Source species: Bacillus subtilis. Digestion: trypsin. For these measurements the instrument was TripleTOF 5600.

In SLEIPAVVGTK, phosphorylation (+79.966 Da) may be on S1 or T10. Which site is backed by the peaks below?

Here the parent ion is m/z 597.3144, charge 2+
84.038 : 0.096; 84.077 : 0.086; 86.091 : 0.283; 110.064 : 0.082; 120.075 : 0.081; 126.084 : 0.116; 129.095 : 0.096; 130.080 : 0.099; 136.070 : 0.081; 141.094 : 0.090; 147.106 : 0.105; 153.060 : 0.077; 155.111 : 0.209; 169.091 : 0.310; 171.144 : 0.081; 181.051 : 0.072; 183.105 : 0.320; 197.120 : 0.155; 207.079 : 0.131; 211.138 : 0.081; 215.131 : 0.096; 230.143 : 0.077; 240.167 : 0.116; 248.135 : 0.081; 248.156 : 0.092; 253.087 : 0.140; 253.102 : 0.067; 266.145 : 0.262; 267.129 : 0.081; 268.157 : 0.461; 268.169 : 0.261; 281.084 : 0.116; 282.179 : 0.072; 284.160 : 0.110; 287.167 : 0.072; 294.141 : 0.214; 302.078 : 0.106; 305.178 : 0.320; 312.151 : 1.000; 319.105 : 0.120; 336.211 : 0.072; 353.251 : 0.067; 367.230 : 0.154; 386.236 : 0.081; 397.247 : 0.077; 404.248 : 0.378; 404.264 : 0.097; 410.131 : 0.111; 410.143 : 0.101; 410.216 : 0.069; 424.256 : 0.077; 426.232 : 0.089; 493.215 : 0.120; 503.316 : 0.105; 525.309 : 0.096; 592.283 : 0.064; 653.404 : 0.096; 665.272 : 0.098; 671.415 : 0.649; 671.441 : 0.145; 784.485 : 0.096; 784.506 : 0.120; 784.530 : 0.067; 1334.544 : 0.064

The answer is S1, corresponding to S[+79.9663]LEIPAVVGTK. Evidence: y3 at 305.178, y4 at 404.248 and y7 at 671.415. Fits S1. Does not fit T10.

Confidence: 0.99
Explained peaks:
y2 248.156
b2 281.084
int(IPA) 282.179
y3-H2O 287.167
y3 305.178
b3-H3PO4 312.151
y7(2+) 336.211
int(PAVV) 367.230
y4-H2O 386.236
y4 404.248
b3 410.131
int(PAVVG) 424.256
y5 503.316
y7-H2O 653.404
y7 671.415
y8 784.485